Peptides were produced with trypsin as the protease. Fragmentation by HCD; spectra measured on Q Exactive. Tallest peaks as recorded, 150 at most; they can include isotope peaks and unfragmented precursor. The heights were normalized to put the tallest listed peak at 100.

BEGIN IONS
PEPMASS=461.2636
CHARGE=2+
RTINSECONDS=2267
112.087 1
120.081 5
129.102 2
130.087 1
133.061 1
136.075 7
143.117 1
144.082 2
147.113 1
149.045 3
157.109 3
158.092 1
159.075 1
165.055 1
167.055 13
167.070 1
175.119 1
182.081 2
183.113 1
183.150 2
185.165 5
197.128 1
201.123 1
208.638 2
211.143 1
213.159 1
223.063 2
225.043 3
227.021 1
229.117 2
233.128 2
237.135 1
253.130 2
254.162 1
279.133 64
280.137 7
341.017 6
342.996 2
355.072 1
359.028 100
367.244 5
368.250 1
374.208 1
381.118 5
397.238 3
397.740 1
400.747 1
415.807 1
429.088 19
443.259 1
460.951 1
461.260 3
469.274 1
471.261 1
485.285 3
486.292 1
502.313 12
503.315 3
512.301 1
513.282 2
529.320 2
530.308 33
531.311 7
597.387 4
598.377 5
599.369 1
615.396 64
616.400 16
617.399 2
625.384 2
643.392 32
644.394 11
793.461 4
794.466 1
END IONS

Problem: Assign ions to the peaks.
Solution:
Imm-R-NH3	112.087
Imm-Y	136.075
y1	182.081
b2-NH3	237.135
b2	254.162
y2	279.133
y2 13C	280.137
b3	367.244
b3 13C	368.250
y3-H2O	374.208
parent^2+	461.260
a4	502.313
a4 13C	503.315
b4-H2O	512.301
b4-NH3	513.282
b4	530.308
b4 13C	531.311
a5	615.396
a5 13C	616.400
a5 13C2	617.399
b5-H2O	625.384
b5	643.392
b5 13C	644.394

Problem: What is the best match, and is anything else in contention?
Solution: RPLYIPY
Confidence in the match: probable

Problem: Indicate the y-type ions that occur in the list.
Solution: y1 and y2.